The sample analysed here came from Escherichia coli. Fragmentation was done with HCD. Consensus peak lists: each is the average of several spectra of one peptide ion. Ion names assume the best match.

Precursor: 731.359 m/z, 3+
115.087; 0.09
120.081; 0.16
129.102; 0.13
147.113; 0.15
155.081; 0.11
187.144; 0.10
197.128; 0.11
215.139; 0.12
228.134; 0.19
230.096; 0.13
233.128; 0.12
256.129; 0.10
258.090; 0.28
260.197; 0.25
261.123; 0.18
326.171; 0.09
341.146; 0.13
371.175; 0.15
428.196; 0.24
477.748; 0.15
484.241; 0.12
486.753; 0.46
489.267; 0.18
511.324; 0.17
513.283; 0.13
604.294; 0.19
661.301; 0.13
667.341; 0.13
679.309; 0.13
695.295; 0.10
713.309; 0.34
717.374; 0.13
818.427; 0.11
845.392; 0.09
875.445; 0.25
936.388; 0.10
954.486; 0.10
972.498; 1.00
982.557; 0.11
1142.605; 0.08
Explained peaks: imm F 120.081, y1-H2O 129.102, y1 147.113, a2 187.144, b2-H2O 197.128, b2 215.139, y2 260.197, b3-H2O 326.171, b6-H2O 661.301, b6 679.309, b8 936.388
Peptide: LTEMGFPC[+57.0215]IGLPGTIDN[+0.9840]DIK
How sure: fairly confident, 90%
Formula: C96H154N22O32S2; Matched intensity: 21%; Protein's organism: Escherichia coli; Order not fixed by the main ion series: L1-T2, E3-F6, P7-C8, I9-D18